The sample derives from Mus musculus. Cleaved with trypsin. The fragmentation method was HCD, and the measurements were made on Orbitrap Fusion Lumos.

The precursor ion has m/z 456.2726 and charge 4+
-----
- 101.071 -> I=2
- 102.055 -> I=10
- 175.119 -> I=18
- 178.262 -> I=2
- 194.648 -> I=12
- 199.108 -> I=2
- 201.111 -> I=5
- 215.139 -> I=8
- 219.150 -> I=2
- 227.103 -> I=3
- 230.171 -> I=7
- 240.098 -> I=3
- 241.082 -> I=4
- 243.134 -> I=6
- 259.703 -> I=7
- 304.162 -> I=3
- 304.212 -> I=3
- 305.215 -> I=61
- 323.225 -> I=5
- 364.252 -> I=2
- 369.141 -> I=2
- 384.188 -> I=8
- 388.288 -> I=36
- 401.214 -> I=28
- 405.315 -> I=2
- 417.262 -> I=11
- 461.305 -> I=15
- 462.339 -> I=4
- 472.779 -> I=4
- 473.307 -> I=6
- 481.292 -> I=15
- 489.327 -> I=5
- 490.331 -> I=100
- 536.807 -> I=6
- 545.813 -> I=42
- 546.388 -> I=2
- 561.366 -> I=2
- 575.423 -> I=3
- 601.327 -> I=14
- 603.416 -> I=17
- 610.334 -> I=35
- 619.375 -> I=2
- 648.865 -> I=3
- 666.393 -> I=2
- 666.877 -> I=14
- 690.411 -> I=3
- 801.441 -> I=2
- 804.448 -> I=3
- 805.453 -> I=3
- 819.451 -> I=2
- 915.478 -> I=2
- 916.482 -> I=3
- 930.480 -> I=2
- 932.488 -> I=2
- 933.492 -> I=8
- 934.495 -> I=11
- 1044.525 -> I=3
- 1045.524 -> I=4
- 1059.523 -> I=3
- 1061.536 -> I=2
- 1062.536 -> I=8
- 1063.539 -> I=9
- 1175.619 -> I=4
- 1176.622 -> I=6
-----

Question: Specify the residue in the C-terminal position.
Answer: Arginine (R).

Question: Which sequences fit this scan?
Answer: GK(+304.21)LEEQK(+304.21)PER (0.99)

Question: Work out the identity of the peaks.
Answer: b2 490.331; cleaved tag 305.215; y6^2+ 545.813; y7^2+ 610.334; y3 401.214; y1 175.119; b3 603.416; y5^2+ 481.292; y7-H2O^2+ 601.327; y8^2+ 666.877; y4^2+ 417.262; imm. E 102.055; y3-NH3 384.188; LE-CO internal 215.139; LE internal 243.134; b2-NH3 473.307; y6-H2O^2+ 536.807; y3^2+ 201.111; y5-NH3^2+ 472.779; a2 462.339; a3 575.423; PE internal 227.103; y2 304.162; EQK(+304.21) internal 690.411; imm. Q 101.071; QK(+304.21) internal 561.366; EEQK(+304.21) internal 819.451; PE-CO internal 199.108

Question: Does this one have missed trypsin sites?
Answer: Missed cleavage count: 1; located after K2.

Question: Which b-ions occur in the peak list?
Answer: b2 and b3.

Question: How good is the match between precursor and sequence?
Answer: Error in ppm: +0.4 (calculated m/z 456.2724).

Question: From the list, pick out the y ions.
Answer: y1, y2, y3, y4, y5, y6, y7 and y8.